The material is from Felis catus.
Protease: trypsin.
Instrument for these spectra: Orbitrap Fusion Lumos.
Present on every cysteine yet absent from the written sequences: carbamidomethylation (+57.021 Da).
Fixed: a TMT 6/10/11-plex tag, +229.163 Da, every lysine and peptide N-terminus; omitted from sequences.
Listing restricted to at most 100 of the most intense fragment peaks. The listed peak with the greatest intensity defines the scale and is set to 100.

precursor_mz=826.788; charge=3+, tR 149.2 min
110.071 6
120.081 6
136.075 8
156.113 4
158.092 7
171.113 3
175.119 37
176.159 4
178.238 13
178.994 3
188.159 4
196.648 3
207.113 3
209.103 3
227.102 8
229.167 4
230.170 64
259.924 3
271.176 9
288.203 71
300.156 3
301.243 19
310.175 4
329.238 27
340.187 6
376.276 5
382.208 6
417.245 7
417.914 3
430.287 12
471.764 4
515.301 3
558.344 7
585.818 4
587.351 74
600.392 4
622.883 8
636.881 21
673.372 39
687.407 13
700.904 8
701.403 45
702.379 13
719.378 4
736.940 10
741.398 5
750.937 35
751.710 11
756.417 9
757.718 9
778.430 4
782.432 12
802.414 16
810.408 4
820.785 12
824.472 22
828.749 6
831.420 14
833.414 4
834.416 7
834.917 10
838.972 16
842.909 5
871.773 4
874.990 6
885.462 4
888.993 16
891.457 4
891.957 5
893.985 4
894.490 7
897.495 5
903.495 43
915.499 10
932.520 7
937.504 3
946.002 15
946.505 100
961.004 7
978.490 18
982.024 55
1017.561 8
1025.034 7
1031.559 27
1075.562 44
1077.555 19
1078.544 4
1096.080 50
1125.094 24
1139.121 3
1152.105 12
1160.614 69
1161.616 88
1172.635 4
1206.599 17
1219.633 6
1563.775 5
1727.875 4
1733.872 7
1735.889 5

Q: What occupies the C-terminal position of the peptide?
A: Arginine, i.e. R.

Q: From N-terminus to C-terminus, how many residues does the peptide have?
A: 17 residues long.

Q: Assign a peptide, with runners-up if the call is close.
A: VTQDELKEVFEDAVEIR
Estimated probability: 0.99
Could also be: -

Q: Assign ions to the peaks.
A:
ion	m/z
immonium F	120.081
y1-NH3	158.092
int AV	171.113
y1	175.119
tag ion	230.170
y2-NH3	271.176
y2	288.203
int AVE	300.156
a1	301.243
b1	329.238
y3	417.245
b2	430.287
b3	558.344
y5	587.351
int ELK	600.392
b7++	636.881
b4	673.372
b8++	701.403
y6	702.379
b9++	750.937
y11++	782.432
b5	802.414
p-H2O+++	820.785
b10++	824.472
y7	831.420
y12++	838.972
b11++	888.993
y13-H2O++	894.490
b6-H2O	897.495
y13++	903.495
b6	915.499
b12-H2O++	937.504
b12++	946.505
y14++	961.004
y8	978.490
b13++	982.024
y15++	1025.034
b14++	1031.559
y16++	1075.562
y9	1077.555
b15++	1096.080
y10	1206.599

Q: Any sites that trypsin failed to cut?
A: Yes, 1; the enzyme did not cut after K7.

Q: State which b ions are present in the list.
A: b1, b2, b3, b4, b5, b6, b7, b8, b9, b10, b11, b12, b13, b14 and b15.